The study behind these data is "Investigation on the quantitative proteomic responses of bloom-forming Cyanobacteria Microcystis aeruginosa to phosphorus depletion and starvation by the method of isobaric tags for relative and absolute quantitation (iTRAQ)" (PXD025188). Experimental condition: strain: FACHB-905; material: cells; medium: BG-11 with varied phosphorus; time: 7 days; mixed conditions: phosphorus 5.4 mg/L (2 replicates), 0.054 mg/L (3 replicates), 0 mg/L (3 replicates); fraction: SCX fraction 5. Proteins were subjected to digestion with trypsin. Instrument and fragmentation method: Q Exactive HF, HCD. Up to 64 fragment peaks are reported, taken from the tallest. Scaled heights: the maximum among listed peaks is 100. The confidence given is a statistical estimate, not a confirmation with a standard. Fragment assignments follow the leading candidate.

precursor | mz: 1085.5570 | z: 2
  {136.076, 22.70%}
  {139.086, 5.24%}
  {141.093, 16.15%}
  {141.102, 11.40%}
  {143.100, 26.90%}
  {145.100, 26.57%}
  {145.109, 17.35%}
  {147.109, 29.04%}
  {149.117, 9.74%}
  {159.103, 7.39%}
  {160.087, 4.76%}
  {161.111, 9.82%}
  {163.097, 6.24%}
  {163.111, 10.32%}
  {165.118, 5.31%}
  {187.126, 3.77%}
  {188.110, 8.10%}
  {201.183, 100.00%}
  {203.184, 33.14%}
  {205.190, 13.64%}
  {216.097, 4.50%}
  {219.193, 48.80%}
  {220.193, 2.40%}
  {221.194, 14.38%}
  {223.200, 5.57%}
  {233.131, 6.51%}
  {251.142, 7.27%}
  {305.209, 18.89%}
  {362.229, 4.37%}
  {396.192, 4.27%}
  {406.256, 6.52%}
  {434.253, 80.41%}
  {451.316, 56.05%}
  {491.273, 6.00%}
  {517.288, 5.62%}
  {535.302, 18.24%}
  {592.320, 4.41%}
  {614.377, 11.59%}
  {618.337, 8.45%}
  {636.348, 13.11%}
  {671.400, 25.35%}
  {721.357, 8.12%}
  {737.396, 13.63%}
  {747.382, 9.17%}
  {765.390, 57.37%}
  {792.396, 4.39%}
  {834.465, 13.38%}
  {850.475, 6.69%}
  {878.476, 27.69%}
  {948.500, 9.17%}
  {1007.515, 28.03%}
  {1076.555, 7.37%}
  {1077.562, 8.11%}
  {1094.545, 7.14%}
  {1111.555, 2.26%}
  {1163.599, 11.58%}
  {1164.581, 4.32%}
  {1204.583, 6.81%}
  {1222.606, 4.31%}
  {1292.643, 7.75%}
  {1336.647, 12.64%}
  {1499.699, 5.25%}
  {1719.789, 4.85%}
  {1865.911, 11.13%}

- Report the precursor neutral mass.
  Multiplying (m/z − 1.00728) by 2 gives a neutral mass of 2169.099 Da.

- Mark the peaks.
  [(451.316, "y1"), (614.377, "y2"), (671.400, "y3"), (834.465, "y4"), (948.500, "y5"), (1076.555, "y6"), (1163.599, "y7"), (1292.643, "y8"), (434.253, "b1"), (535.302, "b2"), (636.348, "b3"), (765.390, "b4"), (878.476, "b5"), (1007.515, "b6"), (1094.545, "b7"), (1222.606, "b8"), (1336.647, "b9"), (1499.699, "b10"), (1719.789, "b12"), (517.288, "b2-18"), (618.337, "b3-18"), (747.382, "b4-18"), (1204.583, "b8-18"), (406.256, "a1"), (737.396, "a4"), (850.475, "a5"), (216.097, "internal SQ"), (136.076, "Y immonium"), (305.209, "whole tag"), (1077.562, "y6 iso1")]

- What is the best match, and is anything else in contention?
  (+304.21)-ETTEIESQNYGYK(+304.21)
How sure: 0.99
Alternative assignments: n/a

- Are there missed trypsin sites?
  No missed sites.

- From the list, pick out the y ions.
  y1, y2, y3, y4, y5, y6, y7 and y8.